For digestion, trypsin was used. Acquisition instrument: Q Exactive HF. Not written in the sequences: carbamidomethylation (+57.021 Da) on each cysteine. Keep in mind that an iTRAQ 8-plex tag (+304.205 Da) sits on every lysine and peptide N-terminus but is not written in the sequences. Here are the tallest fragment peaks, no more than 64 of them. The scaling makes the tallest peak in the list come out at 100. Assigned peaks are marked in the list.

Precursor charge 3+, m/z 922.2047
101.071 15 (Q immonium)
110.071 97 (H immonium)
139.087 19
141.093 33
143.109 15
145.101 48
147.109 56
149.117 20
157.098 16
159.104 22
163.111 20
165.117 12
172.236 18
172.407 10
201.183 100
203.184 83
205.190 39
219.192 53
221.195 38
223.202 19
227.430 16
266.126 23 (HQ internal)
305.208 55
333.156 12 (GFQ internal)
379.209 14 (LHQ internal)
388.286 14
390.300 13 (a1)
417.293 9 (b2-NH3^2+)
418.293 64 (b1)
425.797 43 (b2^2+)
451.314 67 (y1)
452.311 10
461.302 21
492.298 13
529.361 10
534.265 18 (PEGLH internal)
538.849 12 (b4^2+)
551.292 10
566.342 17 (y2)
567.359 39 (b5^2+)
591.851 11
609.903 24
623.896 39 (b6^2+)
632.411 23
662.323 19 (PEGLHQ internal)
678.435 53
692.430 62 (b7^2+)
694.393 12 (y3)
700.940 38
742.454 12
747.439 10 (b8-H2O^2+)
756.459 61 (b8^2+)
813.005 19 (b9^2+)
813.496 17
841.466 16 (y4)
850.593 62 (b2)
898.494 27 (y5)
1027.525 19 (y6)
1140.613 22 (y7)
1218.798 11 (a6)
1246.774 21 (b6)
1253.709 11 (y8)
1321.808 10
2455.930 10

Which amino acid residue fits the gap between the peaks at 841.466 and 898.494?
Gap: 57.028 | Match: glycine (G) | Residue mass: 57.021

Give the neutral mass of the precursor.
2763.592 Da, i.e. (m/z − 1.00728) × 3.

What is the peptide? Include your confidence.
LKPEGLHQLLEGFQDK - near certain

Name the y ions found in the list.
y1, y2, y3, y4, y5, y6, y7 and y8.

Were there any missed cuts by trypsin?
The peptide contains none.

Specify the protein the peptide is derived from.
Inosine triphosphate pyrophosphatase (ITPA, A0A8C2NZB4), residues 95 to 110.

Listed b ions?
b1, b2, b4, b5, b6, b7, b8 and b9.